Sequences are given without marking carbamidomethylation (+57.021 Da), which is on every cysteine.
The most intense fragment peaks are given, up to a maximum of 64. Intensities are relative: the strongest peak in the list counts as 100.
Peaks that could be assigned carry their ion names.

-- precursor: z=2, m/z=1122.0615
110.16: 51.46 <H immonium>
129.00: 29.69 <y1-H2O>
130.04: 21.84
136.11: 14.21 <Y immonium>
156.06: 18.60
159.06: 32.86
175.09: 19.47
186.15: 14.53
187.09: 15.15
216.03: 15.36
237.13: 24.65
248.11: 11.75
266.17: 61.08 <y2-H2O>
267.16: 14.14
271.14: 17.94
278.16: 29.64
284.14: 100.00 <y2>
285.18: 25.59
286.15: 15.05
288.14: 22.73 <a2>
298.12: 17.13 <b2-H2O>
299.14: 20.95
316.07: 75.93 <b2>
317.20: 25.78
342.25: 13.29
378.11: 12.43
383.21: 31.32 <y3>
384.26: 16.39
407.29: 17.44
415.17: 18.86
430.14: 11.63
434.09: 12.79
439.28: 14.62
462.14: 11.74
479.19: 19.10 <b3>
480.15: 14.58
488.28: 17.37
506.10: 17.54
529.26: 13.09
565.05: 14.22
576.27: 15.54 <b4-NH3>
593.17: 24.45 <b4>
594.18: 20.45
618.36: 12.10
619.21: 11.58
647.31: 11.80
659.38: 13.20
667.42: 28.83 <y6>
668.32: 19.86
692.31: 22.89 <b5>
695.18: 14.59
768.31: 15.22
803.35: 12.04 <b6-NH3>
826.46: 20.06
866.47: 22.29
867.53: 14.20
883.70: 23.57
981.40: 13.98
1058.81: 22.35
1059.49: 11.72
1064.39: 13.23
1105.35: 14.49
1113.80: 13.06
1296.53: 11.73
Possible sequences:
1) WEYNVQEGKEDVVGNIVHK	probable, 90%
Mods: none; Elemental formula: C100H151N27O32; Error: +2.9 ppm; Share of listed intensity explained: 39%; Bond coverage: 7 of 18; Measured neutral mass: 2242.108 Da; Residues whose order the peaks leave open: W1-E2, Q6-V13, G14-I16, H18-K19

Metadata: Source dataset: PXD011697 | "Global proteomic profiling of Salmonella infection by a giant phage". Source organism: Salmonella phage SPN3US. Experimental condition: material: cells; medium: M9CA medium with glucose. enzyme=trypsin. The measurements were made on Orbitrap Fusion Lumos. Low-resolution MS/MS; allow 0.5 m/z on fragment masses.